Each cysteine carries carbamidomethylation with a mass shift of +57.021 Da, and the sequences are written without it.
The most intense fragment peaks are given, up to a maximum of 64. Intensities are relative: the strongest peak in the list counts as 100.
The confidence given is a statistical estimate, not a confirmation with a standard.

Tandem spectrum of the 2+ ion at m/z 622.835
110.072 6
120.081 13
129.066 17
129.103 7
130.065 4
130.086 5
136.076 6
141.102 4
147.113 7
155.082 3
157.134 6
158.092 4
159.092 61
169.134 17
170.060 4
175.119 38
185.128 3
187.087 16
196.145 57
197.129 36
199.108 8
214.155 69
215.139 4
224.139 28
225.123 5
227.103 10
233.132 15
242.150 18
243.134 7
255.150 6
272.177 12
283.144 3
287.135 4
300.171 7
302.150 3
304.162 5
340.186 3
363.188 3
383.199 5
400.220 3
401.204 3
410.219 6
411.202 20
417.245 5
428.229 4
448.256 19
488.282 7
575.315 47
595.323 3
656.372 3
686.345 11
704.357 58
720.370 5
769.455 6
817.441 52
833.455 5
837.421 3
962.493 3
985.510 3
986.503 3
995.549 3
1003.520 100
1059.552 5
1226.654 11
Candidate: QIWLESALER (99%)
Chemical formula: C56H89N15O17 | Bonds covered: 8 of 9 | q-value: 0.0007
Peaks accounted for:
110.072 6 ?
120.081 13 ?
129.066 17 ?
129.103 7 ?
130.065 4 ?
130.086 5 ?
136.076 6 ?
141.102 4 ?
147.113 7 ?
155.082 3 ?
157.134 6 AL-CO internal
158.092 4 y1-NH3+
159.092 61 immonium W
169.134 17 ?
170.060 4 ?
175.119 38 y1+
185.128 3 AL internal
187.087 16 ?
196.145 57 ?
197.129 36 ?
199.108 8 ?
214.155 69 a2+
215.139 4 LE-CO internal
224.139 28 b2-H2O+
225.123 5 b2-NH3+
227.103 10 ?
233.132 15 ?
242.150 18 b2+
243.134 7 LE internal
255.150 6 ?
272.177 12 IW-CO internal
283.144 3 ?
287.135 4 y2-NH3+
300.171 7 IW internal
302.150 3 ?
304.162 5 y2+
340.186 3 ?
363.188 3 ?
383.199 5 ?
400.220 3 y3-NH3+
401.204 3 LESA internal
410.219 6 b3-H2O+
411.202 20 b3-NH3+
417.245 5 y3+
428.229 4 b3+
448.256 19 ?
488.282 7 y4+
575.315 47 y5+
595.323 3 ?
656.372 3 ?
686.345 11 y6-H2O+
704.357 58 y6+
720.370 5 ?
769.455 6 ?
817.441 52 y7+
833.455 5 ?
837.421 3 ?
962.493 3 ?
985.510 3 y8-H2O+
986.503 3 y8-NH3+
995.549 3 ?
1003.520 100 y8+
1059.552 5 ?
1226.654 11 ?

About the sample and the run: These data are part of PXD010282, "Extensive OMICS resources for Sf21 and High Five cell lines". The study covers Spodoptera frugiperda and Trichoplusia ni. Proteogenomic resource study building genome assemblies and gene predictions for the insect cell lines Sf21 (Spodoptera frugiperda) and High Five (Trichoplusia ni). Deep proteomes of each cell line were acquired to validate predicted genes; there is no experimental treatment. Experimental condition: strain: Sf21; material: cells; extract: tryptic peptides, high pH reversed-phase prefractionated; method: MaxQuant Andromeda peak list, HCD FTMS. Proteolysis was carried out with trypsin. The software merged each recognised isotope cluster into one peak at charge 1.